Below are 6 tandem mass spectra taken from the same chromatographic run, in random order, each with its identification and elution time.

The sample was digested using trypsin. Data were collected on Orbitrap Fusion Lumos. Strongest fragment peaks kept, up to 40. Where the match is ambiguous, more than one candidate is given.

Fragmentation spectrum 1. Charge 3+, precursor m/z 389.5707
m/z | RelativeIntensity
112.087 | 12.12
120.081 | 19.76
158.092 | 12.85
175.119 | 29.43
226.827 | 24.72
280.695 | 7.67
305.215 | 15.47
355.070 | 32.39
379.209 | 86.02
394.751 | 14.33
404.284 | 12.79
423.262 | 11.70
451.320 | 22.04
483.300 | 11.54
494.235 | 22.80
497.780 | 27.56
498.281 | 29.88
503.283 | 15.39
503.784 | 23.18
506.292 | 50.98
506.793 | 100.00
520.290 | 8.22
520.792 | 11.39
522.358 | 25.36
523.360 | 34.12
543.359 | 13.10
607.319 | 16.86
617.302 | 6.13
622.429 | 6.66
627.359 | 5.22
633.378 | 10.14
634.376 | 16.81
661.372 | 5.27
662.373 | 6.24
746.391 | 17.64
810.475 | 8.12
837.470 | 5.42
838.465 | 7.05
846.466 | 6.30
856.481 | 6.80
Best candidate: [TMTpro]-VRIDGFR (high, 99%)
What each peak is: y1 175.119 | y3 379.209 | y4 494.235 | y5 607.319 | b1 404.284 | b2 2+ 280.695 | b4 2+ 394.751 | b5 2+ 423.262 | y1-NH3 158.092 | y6-NH3 746.391 | b2-NH3 543.359 | imm R-NH3 112.087 | imm F 120.081 | cleaved tag 305.215
tR = 51.9 min

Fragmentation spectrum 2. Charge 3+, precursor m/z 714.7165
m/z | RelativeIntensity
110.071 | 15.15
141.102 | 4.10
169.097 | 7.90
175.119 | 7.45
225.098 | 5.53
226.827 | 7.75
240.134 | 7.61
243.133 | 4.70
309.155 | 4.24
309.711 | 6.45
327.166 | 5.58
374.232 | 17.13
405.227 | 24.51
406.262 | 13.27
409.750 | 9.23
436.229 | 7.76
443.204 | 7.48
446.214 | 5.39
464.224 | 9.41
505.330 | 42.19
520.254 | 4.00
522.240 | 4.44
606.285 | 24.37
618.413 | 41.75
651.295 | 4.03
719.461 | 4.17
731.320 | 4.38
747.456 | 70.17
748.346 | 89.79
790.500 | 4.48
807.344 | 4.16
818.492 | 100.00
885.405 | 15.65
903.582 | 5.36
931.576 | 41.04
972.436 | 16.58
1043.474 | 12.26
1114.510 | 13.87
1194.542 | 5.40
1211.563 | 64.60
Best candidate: [TMTpro]-TVLEALPAASHPMDVMR (high, 99%)
What each peak is: y1 175.119 | y3 405.227 | y4 520.254 | y5 651.295 | y6 748.346 | y7 885.405 | y7 2+ 443.204 | y8 972.436 | y9 1043.474 | y9 2+ 522.240 | y10 1114.510 | y11 1211.563 | y11 2+ 606.285 | b1 406.262 | b2 505.330 | b3 618.413 | b4 747.456 | b5 818.492 | b6 931.576 | y6-NH3 731.320 | y11-NH3 1194.542 | a4 719.461 | a5 790.500 | a6 903.582 | PA-CO internal 141.102 | PA internal 169.097 | SH internal 225.098 | PAA internal 240.134 | LE internal 243.133 | PAAS internal 327.166 | PAASH internal 464.224 | imm H 110.071
tR = 75.5 min

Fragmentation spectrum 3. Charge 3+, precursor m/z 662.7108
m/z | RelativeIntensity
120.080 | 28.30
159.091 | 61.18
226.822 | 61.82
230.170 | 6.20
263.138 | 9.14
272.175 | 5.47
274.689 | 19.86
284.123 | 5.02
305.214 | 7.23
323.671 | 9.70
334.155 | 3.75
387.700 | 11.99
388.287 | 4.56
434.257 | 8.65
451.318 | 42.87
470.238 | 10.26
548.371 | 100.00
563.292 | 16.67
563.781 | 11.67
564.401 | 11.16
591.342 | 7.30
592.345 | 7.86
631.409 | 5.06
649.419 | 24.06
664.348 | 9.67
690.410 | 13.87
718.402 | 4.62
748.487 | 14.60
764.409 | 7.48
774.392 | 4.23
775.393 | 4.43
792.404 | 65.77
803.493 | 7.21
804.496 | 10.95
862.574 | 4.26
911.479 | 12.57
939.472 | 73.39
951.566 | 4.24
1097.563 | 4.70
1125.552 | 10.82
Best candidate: [TMTpro]-EETQFWLVTPK[TMTpro] (high, 99%)
What each peak is: y1 451.318 | y2 548.371 | y2 2+ 274.689 | y3 649.419 | y4 748.487 | b1 434.257 | b3 664.348 | b4 792.404 | b5 939.472 | b6 1125.552 | y3-H2O 631.409 | b4-H2O 774.392 | a4 764.409 | a5 911.479 | a6 1097.563 | FW internal 334.155 | imm F 120.080 | imm W 159.091 | cleaved tag 305.214
tR = 82.8 min

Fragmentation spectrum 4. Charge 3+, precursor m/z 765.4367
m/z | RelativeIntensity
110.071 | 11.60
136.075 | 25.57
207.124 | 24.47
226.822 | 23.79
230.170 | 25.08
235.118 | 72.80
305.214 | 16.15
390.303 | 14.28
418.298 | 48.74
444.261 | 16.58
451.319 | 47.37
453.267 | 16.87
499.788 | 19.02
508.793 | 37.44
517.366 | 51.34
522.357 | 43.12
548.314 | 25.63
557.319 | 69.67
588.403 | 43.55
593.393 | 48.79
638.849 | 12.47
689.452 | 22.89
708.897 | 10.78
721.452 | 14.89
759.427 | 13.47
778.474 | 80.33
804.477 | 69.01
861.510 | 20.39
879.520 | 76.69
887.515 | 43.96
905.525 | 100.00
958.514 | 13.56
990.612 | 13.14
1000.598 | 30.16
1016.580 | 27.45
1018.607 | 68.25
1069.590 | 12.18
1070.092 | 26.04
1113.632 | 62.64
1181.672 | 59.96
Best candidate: [TMTpro]-LVATDTIYPHTGQAAK[TMTpro] (high, 99%)
What each peak is: y1 451.319 | y2 522.357 | y3 593.393 | y4 721.452 | y5 778.474 | y6 879.520 | y7 1016.580 | y7 2+ 508.793 | y8 1113.632 | y8 2+ 557.319 | y9 2+ 638.849 | b1 418.298 | b2 517.366 | b3 588.403 | b4 689.452 | b5 804.477 | b6 905.525 | b7 1018.607 | b8 1181.672 | y6-H2O 861.510 | y7-H2O 2+ 499.788 | y8-H2O 2+ 548.314 | b6-H2O 887.515 | b7-H2O 1000.598 | a1 390.303 | a7 990.612 | precursor-H2O 3+ 759.427 | PH-CO internal 207.124 | PH internal 235.118 | imm H 110.071 | imm Y 136.075 | cleaved tag 305.214
tR = 61.4 min

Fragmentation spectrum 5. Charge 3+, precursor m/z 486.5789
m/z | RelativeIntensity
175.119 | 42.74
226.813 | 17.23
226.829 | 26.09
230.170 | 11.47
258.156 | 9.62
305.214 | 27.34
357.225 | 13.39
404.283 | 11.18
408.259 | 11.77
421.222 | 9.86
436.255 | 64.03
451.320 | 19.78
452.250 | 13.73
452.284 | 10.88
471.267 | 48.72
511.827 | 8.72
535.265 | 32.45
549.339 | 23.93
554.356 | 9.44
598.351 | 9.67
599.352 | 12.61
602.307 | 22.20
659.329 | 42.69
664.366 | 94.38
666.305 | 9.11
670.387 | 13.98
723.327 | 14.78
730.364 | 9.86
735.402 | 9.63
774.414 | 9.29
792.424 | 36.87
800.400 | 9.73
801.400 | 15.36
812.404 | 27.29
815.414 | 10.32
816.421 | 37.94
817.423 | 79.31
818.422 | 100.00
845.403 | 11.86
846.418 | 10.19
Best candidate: [TMTpro]-MLDAGMNVM[Oxidation]R (high, 98%)
What each peak is: y1 175.119 | y3 421.222 | y4 535.265 | y5 666.305 | y6 723.327 | b1 436.255 | b2 549.339 | b3 664.366 | b4 735.402 | b5 792.424 | y2-CH4SO 258.156 | y3-CH4SO 357.225 | y4-CH4SO 471.267 | y5-CH4SO 602.307 | y6-CH4SO 659.329 | y7-CH4SO 730.364 | b5-H2O 774.414 | a1 408.259 | cleaved tag 305.214
tR = 58.5 min

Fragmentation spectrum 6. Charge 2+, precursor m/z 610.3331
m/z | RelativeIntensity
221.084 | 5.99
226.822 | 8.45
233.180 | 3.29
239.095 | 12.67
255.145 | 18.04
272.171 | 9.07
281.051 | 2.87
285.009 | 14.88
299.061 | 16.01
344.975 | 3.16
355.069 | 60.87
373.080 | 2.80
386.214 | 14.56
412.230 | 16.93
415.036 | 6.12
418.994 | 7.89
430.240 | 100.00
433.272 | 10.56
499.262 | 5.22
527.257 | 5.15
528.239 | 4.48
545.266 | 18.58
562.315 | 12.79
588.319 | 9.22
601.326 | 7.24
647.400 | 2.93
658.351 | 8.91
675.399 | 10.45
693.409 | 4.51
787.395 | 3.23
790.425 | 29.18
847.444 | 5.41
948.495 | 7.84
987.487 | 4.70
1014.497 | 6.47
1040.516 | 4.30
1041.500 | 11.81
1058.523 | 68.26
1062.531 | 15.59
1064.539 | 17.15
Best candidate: [TMTpro]-IEQDGTPR (high, 98%)
What each peak is: y2 272.171 | y4 430.240 | y5 545.266 | b3 675.399 | b4 790.425 | b5 847.444 | b6 948.495 | y2-NH3 255.145 | y4-H2O 412.230 | y5-H2O 527.257 | y5-NH3 528.239 | a3 647.400 | precursor-H2O 2+ 601.326
tR = 33.4 min